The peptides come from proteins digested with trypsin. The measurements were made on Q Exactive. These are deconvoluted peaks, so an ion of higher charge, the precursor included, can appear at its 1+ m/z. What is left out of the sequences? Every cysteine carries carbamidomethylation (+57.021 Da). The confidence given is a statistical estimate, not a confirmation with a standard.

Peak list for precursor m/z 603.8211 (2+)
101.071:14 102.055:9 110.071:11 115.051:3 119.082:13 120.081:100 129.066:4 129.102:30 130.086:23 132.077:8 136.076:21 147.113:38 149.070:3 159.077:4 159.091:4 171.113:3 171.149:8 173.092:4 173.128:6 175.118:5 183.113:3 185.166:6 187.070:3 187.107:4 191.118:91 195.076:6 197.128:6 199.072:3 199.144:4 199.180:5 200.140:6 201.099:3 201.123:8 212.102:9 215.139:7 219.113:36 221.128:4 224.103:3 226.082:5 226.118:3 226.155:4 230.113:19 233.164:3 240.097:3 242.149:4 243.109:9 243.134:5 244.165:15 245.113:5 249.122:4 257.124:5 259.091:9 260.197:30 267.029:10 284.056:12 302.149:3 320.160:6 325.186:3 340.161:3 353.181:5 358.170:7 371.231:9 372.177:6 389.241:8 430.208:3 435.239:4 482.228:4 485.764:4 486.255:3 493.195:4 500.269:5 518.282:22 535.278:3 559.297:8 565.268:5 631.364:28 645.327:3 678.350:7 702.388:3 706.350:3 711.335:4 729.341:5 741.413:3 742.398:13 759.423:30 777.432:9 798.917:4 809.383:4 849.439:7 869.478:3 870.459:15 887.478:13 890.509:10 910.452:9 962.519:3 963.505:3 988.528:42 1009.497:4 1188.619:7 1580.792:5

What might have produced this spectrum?
* AFTQQIEELK	99%

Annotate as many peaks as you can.
147.113 [y1], 260.197 [y2], 389.241 [y3], 518.282 [y4], 631.364 [y5], 759.423 [y6], 887.478 [y7], 988.528 [y8], 219.113 [b2], 320.160 [b3], 129.102 [y1-H2O], 130.086 [y1-NH3], 371.231 [y3-H2O], 500.269 [y4-H2O], 741.413 [y6-H2O], 742.398 [y6-NH3], 869.478 [y7-H2O], 870.459 [y7-NH3], 435.239 [y7-H2O++], 485.764 [y8-H2O++], 486.255 [y8-NH3++], 559.297 [y9-H2O++], 201.099 [b2-H2O], 302.149 [b3-H2O], 430.208 [b4-H2O], 191.118 [a2], 212.102 [internal-TQ-H2O], 215.139 [internal-IE-CO], 221.128 [internal-FT-CO], 230.113 [internal-TQ], 242.149 [internal-QI], 243.134 [internal-IE], 249.122 [internal-FT], 257.124 [internal-QQ], 259.091 [internal-EE], 340.161 [internal-TQQ-H2O], 358.170 [internal-TQQ], 372.177 [internal-IEE], 101.071 [Imm-Q], 102.055 [Imm-E], 120.081 [Imm-F]

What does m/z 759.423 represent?
For m/z 759.423, the assignment is y6: the last 6 residues (QIEELK), charge 1+.

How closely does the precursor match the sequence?
The error is -1.3 ppm, given a calculated m/z of 603.8219.